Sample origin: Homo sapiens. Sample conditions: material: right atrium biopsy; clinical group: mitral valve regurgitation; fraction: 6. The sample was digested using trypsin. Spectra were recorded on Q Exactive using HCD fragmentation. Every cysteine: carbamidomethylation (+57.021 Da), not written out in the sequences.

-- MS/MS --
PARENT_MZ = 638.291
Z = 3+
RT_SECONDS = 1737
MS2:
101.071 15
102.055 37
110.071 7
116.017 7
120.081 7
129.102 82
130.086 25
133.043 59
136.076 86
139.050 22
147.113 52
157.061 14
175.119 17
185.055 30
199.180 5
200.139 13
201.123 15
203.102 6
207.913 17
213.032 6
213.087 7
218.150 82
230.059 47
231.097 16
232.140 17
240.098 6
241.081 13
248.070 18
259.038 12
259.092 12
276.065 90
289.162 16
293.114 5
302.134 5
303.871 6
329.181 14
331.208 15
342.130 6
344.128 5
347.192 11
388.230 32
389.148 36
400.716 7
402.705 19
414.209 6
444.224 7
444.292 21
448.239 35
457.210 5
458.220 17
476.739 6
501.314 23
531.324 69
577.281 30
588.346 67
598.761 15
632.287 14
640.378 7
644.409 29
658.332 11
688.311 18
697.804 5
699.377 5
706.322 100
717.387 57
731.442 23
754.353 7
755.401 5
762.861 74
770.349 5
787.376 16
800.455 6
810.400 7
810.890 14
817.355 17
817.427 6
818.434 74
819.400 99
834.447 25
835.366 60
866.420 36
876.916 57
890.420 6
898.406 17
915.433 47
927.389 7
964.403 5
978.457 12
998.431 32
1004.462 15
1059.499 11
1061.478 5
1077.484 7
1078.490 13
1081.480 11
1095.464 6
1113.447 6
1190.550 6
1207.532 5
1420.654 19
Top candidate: CDLLREQYEEETEAK (99%)
PTMs: only the fixed ones; Theoretical neutral mass: 1911.8520 Da; Backbone bonds with an ion: 13 of 14; Observed mass: 1911.851 Da; Peptide ends: one end was not made by the enzyme
Fragment annotation: 147.113 y1+, 218.150 y2+, 347.192 y3+, 448.239 y4+, 577.281 y5+, 706.322 y6+, 835.366 y7+, 998.431 y8+, 762.861 y12++, 819.400 y13++, 876.916 y14++, 276.065 b2+, 389.148 b3+, 658.332 b5+, 787.376 b6+, 915.433 b7+, 458.220 b7++, 1078.490 b8+, 1207.532 b9+, 129.102 y1-H2O+, 130.086 y1-NH3+, 200.139 y2-H2O+, 201.123 y2-NH3+, 329.181 y3-H2O+, 688.311 y6-H2O+, 817.355 y7-H2O+, 697.804 y11-NH3++, 754.353 y12-NH3++, 810.400 y13-H2O++, 810.890 y13-NH3++, 770.349 b6-NH3+, 898.406 b7-NH3+, 1061.478 b8-NH3+, 133.043 a1+, 248.070 a2+, 632.287 precursor-H2O+++, 203.102 ET-CO internal, 213.087 ET-H2O internal, 231.097 ET internal, 241.081 EE-H2O internal, 259.092 EE internal, 293.114 YE internal, 302.134 TEA internal, 414.209 REQ internal, 101.071 immonium Q, 102.055 immonium E, 136.076 immonium Y